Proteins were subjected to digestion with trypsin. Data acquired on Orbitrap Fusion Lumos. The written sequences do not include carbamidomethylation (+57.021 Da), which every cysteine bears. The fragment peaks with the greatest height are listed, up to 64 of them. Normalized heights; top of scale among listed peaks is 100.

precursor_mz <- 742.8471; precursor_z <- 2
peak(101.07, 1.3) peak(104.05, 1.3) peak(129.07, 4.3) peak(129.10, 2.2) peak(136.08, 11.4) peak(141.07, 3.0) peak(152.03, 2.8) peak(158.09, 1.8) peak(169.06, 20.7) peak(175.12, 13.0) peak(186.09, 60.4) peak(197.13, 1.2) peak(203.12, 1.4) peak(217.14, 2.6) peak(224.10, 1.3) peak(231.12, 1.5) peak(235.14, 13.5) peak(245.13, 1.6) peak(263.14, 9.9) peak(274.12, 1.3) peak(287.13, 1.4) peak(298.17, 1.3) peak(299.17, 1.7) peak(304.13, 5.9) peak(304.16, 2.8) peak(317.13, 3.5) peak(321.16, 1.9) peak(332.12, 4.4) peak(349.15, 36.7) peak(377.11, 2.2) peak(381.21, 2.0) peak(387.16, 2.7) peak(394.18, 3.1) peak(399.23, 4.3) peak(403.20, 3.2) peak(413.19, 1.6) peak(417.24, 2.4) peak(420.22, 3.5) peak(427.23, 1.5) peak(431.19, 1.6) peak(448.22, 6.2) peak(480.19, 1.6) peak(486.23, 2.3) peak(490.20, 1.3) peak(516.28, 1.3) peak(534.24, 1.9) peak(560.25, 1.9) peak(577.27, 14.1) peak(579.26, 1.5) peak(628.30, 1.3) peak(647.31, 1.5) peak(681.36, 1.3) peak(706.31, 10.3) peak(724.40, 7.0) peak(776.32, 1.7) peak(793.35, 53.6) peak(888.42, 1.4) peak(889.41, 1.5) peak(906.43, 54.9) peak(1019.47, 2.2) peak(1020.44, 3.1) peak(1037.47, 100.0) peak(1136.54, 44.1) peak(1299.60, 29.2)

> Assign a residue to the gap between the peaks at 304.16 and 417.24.
gap=113.08; residue=leucine or isoleucine (L/I); residue mass=113.08

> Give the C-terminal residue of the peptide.
Arginine, R.

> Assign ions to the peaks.
175.12: y1 +R; 304.16: y2 +E; 417.24: y3 +L; 577.27: y4 +C; 793.35: y6 +SE; 906.43: y7 +L; 1037.47: y8 +M; 1136.54: y9 +V; 1299.60: y10 +Y; 186.09: b2 +GQ; 349.15: b3 +Y; 448.22: b4 +V; 579.26: b5 +M; 287.13: y2-17; 560.25: y4-17; 776.32: y6-17; 888.42: y7-18; 889.41: y7-17; 1019.47: y8-18; 1020.44: y8-17; 169.06: b2-17; 332.12: b3-17; 431.19: b4-17; 158.09: a2; 321.16: a3; 420.22: a4; 203.12: int VM-28; 217.14: int ML-28; 231.12: int VM; 235.14: int YV-28; 245.13: int ML; 263.14: int YV; 274.12: int CL; 377.11: int SEC; 394.18: int YVM; 490.20: int LSEC; 101.07: immonium Q; 104.05: immonium M; 136.08: immonium Y

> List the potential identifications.
GQYVMLSECLER
How sure: almost certain, 99%

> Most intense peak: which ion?
m/z 1037.47 is due to y8, that is, the last 8 residues (MLSECLER), charge 1+.

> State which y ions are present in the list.
y1, y2, y3, y4, y6, y7, y8, y9 and y10.